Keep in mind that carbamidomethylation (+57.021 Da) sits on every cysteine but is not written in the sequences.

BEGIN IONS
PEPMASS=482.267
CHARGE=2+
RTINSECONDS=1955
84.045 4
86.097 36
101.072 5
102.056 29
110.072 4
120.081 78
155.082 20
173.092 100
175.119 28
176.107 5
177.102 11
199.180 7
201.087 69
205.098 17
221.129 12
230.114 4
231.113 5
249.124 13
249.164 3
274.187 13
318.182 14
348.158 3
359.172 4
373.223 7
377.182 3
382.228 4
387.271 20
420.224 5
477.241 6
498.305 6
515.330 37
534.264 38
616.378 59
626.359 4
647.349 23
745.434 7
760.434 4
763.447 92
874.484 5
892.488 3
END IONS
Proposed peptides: {"AEFTQLVR": 0.99}
Mods: none | Calculated monoisotopic mass: 962.5185 Da | Bonds covered: 7 of 7 | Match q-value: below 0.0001 | Organism: Photorhabdus laumondii
Annotated peaks:
173.092  a2
763.447  y6
120.081  Imm-F
201.087  b2
616.378  y5
515.330  y4
86.097  Imm-L/I
102.056  Imm-E
175.119  y1
387.271  y3
249.124  int(FT)
274.187  y2
221.129  int(FT-CO)
373.223  y6-H2O 2+
745.434  y6-H2O
498.305  y4-NH3
231.113  int(FT-H2O)
101.072  Imm-Q
874.484  y7-H2O
84.045  Imm-E-H2O
359.172  int(FTQ-H2O)
382.228  y6 2+
230.114  int(TQ)
377.182  int(FTQ)
892.488  y7
348.158  b3
Likely interfering peptide: GFLIGGTSGR [z=2] - b2 205.098, b3 318.182, y4 420.224, y5 477.241, y6 534.264, y7 647.349, y8 760.434

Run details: Sample: Photorhabdus laumondii. Proteins were proteolysed with trypsin. Instrument used: Q Exactive.